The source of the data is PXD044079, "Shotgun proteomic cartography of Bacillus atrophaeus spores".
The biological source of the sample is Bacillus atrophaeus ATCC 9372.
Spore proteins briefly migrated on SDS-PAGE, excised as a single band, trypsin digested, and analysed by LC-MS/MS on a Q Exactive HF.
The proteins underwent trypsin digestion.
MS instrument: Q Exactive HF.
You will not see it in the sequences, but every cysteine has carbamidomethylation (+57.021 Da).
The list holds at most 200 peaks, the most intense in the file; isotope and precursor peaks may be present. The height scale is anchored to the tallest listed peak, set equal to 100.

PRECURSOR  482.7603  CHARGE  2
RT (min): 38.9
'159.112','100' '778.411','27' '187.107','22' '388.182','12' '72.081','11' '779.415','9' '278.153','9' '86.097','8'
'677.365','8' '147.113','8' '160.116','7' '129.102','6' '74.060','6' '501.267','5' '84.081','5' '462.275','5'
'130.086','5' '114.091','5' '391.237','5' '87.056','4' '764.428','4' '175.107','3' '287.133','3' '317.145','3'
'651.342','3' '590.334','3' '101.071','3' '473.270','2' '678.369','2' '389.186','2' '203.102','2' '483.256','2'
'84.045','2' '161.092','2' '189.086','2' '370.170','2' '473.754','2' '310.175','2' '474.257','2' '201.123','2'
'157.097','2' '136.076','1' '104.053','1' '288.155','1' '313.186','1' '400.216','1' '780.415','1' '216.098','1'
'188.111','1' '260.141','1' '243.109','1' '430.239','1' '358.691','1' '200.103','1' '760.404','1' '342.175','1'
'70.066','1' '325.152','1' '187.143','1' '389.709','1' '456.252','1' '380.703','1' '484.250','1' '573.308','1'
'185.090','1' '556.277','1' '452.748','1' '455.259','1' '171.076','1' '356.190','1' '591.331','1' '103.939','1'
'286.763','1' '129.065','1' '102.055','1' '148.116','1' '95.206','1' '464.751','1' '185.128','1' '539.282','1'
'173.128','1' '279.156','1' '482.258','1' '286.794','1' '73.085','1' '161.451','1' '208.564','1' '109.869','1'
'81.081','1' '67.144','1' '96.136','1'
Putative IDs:
  SVTSQAIMK	secure
Theoretical neutral mass: 963.5059 Da; Share of listed intensity explained: 84%; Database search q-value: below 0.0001; Taxon: Bacillus atrophaeus; Precursor neutral mass: 963.506 Da
Peak identities: 147.113 (y1), 278.153 (y2), 391.237 (y3), 462.275 (y4), 590.334 (y5), 677.365 (y6), 778.411 (y7), 389.709 (y7²⁺), 187.107 (b2), 288.155 (b3), 129.102 (y1-H2O), 130.086 (y1-NH3), 260.141 (y2-H2O), 573.308 (y5-NH3), 760.404 (y7-H2O), 380.703 (y7-H2O²⁺), 430.239 (y8-H2O²⁺), 556.277 (b6-H2O), 159.112 (a2), 473.754 (prec-H2O²⁺), 161.092 (internal TS-CO), 171.076 (internal TS-H2O), 173.128 (internal VT-CO), 185.128 (internal AI), 189.086 (internal TS), 200.103 (internal QA), 201.123 (internal VT), 216.098 (internal SQ), 287.133 (internal SQA), 313.186 (internal QAI), 317.145 (internal TSQ), 388.182 (internal TSQA), 400.216 (internal SQAI), 72.081 (imm V), 74.060 (imm T), 84.045 (imm Q-NH3), 84.081 (imm K-NH3), 86.097 (imm L/I), 101.071 (imm Q), 104.053 (imm M), 73.085 (imm V M+1), 148.116 (y1 M+1), 160.116 (a2 M+1), 188.111 (b2 M+1), 279.156 (y2 M+1), 389.186 (internal TSQA M+1), 474.257 (prec-H2O²⁺ M+1), 678.369 (y6 M+1), 779.415 (y7 M+1), 780.415 (y7 M+2)